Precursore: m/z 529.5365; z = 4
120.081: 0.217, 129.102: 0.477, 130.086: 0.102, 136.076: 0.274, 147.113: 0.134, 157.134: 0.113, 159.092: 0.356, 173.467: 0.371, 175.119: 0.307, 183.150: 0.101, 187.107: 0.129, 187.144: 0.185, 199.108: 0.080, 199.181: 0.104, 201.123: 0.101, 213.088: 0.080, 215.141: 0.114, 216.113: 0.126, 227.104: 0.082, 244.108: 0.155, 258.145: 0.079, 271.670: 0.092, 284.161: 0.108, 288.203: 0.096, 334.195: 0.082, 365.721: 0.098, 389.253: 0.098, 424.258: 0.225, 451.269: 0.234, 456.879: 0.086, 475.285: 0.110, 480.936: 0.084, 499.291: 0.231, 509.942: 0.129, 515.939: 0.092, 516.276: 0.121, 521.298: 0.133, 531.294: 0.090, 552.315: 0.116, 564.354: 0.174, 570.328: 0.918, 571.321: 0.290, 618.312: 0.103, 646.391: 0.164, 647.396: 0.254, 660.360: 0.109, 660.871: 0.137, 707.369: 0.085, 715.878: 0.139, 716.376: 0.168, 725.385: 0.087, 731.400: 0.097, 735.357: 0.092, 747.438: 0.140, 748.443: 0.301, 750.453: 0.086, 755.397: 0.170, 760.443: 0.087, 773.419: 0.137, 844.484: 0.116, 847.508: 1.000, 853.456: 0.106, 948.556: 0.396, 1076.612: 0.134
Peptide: AGLKEAPEGWQTPK[+58.0055]IYLR (75%)
Matched peaks: y6 at 847.51 | b6 at 570.33 | y7 at 948.56 | immonium W at 159.09 | y1 at 175.12 | immonium Y at 136.08 | y3 at 451.27 | b5 at 499.29 | y6^2+ at 424.26 | y4 at 564.35 | y11-NH3^2+ at 716.38 | int GW at 244.11 | y11-H2O^2+ at 715.88 | y12^2+ at 773.42 | y8 at 1076.61 | int GW-CO at 216.11 | y12^3+ iso1 at 516.28 | b6-H2O at 552.32 | y10^2+ at 660.36 | int PK[+58.0055] at 284.16 | b9 at 853.46 | y2 at 288.20 | y12^3+ at 515.94 | y5 at 750.45 | int PE at 227.10 | b7^2+ at 334.20 | int TP at 199.11 | int KE at 258.15

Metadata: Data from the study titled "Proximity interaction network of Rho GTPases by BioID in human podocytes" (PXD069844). organism=Homo sapiens. Recorded for this sample: material: immortalized podocytes, streptavidin pulldown; treatment: BioID bait Cdc42; genotype: wild type. Proteins were cut into peptides with trypsin. Spectrometer: Orbitrap Fusion.